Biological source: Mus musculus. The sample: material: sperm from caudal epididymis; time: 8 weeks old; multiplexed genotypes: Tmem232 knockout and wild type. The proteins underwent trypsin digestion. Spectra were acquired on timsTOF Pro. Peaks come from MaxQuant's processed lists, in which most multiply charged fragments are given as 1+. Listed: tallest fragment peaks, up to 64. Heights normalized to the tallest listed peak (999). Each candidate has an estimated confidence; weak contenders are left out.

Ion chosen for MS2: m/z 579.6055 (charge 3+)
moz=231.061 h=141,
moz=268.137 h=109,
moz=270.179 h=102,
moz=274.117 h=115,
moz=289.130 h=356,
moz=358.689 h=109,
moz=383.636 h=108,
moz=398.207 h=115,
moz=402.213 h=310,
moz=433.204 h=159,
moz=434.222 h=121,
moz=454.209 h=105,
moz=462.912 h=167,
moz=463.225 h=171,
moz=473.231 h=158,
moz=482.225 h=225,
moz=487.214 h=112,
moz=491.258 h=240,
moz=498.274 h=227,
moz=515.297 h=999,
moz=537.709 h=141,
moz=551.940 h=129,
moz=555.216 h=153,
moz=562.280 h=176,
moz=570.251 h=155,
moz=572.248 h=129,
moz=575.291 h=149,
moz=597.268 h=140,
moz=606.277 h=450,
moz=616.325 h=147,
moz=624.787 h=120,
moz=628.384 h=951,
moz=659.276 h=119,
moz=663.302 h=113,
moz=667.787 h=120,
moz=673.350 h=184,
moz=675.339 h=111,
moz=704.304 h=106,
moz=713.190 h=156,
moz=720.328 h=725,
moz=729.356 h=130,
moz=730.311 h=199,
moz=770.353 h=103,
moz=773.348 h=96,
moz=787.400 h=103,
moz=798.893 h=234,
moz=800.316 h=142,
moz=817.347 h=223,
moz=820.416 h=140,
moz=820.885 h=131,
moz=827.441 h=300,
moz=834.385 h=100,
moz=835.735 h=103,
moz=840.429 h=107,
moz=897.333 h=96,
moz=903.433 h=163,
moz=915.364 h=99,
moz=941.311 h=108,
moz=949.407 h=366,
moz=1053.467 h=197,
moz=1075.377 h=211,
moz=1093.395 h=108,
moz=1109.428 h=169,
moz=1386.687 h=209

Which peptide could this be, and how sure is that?
C(cam)KILIC(cam)DNNDQTSR - very strong

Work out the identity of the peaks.
b2 289.130, b3 402.213, y4 491.258, b4-NH3 498.274, b4 515.297, y9++ 555.216, y5 606.277, b5 628.384, y6 720.328, b13-NH3++ 773.348, y7-NH3 817.347, y7 834.385, b7 903.433, y8 949.407, y9 1109.428

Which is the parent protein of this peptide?
CUB and zona pellucida-like domain-containing protein 1 (Cuzd1, P70412), residues 498 to 511.

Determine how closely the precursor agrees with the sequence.
The theoretical m/z is 579.6067, which gives an error of -2.0 ppm.